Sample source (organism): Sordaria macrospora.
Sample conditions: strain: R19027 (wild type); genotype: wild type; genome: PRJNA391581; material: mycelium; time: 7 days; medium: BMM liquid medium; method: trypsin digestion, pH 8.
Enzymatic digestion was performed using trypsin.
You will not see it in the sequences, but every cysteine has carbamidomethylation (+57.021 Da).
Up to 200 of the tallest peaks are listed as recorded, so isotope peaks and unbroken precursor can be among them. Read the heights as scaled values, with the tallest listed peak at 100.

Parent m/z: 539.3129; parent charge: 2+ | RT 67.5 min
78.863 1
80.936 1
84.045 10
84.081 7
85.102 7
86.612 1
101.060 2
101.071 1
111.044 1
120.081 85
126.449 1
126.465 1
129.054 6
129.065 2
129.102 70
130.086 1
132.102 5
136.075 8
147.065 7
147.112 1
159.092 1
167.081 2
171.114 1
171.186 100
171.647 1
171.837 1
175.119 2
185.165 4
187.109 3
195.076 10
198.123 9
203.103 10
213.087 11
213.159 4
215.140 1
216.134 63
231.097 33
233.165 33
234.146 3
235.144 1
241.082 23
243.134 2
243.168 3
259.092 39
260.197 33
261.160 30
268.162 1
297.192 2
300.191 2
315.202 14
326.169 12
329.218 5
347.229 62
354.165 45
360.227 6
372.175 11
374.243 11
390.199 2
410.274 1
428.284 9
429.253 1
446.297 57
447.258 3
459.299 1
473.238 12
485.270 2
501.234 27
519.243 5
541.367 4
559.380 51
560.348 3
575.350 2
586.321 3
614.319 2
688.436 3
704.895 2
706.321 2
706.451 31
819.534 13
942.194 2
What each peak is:
132.102 → y1
260.197 → y2
347.229 → y3
446.297 → y4
559.380 → y5
706.451 → y6
819.534 → y7
410.274 → y7^2+
259.092 → b2
372.175 → b3
519.243 → b4
243.168 → y2-NH3
329.218 → y3-H2O
428.284 → y4-H2O
215.140 → y4-NH3^2+
541.367 → y5-H2O
688.436 → y6-H2O
241.082 → b2-H2O
354.165 → b3-H2O
501.234 → b4-H2O
614.319 → b5-H2O
231.097 → a2
185.165 → internal-IV-CO
187.109 → internal-VS
198.123 → internal-SK-H2O
213.159 → internal-IV
216.134 → internal-SK
233.165 → internal-LF-CO
243.134 → internal-EL
261.160 → internal-LF
297.192 → internal-VSK-H2O
300.191 → internal-IVS
315.202 → internal-VSK
360.227 → internal-FIV
374.243 → internal-LFI
390.199 → internal-ELF
447.258 → internal-FIVS
84.045 → imm. E-H2O
84.081 → imm. K-NH3
120.081 → imm. F
Peptide call: EELFIVSKL
Estimated probability: 99%
Organism: Sordaria macrospora | Measured neutral mass: 1076.611 Da | Cleavage: one end was not made by the enzyme | Residues the ladder does not order: none